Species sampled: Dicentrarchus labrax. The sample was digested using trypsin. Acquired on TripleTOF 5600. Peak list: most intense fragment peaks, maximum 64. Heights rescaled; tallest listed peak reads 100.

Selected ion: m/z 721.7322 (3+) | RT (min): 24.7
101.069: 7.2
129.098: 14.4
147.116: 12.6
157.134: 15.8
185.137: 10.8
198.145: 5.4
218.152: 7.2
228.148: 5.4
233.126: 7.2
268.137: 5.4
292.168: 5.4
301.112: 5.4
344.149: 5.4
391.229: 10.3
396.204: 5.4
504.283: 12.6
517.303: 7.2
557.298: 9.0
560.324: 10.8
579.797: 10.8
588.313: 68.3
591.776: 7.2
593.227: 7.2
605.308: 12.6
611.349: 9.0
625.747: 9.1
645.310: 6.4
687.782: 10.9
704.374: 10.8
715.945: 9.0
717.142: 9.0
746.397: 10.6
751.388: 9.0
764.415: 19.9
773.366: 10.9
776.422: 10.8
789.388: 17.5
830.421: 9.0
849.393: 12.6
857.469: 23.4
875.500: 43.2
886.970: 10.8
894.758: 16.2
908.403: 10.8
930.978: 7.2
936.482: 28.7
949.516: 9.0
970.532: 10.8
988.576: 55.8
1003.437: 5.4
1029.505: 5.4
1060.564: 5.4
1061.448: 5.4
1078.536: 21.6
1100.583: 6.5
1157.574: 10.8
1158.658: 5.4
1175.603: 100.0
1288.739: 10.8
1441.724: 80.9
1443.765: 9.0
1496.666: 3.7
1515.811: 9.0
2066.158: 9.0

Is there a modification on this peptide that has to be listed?
The answer is no.

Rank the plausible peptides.
YKVLNASVIPEGQFIDNKK
Est. probability: 99%

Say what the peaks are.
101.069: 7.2 [?]
129.098: 14.4 [?]
147.116: 12.6 [y1]
157.134: 15.8 [?]
185.137: 10.8 [?]
198.145: 5.4 [?]
218.152: 7.2 [?]
228.148: 5.4 [?]
233.126: 7.2 [?]
268.137: 5.4 [?]
292.168: 5.4 [b2]
301.112: 5.4 [?]
344.149: 5.4 [?]
391.229: 10.3 [b3]
396.204: 5.4 [?]
504.283: 12.6 [y4]
517.303: 7.2 [?]
557.298: 9.0 [?]
560.324: 10.8 [?]
579.797: 10.8 [y10-NH3 2+]
588.313: 68.3 [y10 2+]
591.776: 7.2 [?]
593.227: 7.2 [?]
605.308: 12.6 [?]
611.349: 9.0 [?]
625.747: 9.1 [?]
645.310: 6.4 [?]
687.782: 10.9 [?]
704.374: 10.8 [?]
715.945: 9.0 [?]
717.142: 9.0 [?]
746.397: 10.6 [?]
751.388: 9.0 [?]
764.415: 19.9 [y14-H2O 2+]
773.366: 10.9 [?]
776.422: 10.8 [b7]
789.388: 17.5 [?]
830.421: 9.0 [?]
849.393: 12.6 [?]
857.469: 23.4 [?]
875.500: 43.2 [b8]
886.970: 10.8 [y16 2+]
894.758: 16.2 [?]
908.403: 10.8 [?]
930.978: 7.2 [?]
936.482: 28.7 [b17-NH3 2+]
949.516: 9.0 [y8]
970.532: 10.8 [?]
988.576: 55.8 [b9]
1003.437: 5.4 [?]
1029.505: 5.4 [?]
1060.564: 5.4 [?]
1061.448: 5.4 [?]
1078.536: 21.6 [y9]
1100.583: 6.5 [?]
1157.574: 10.8 [y10-H2O]
1158.658: 5.4 [?]
1175.603: 100.0 [y10]
1288.739: 10.8 [?]
1441.724: 80.9 [?]
1443.765: 9.0 [?]
1496.666: 3.7 [?]
1515.811: 9.0 [?]
2066.158: 9.0 [?]

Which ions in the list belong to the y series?
y1, y4, y8, y9, y10 and y16.

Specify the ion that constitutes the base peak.
That's y10 at m/z 1175.603, in other words the last 10 residues (PEGQFIDNKK), charge 1+.

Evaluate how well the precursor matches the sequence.
Theoretical m/z = 721.7318, thus error = +0.6 ppm.

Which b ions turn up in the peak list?
b2, b3, b7, b8 and b9.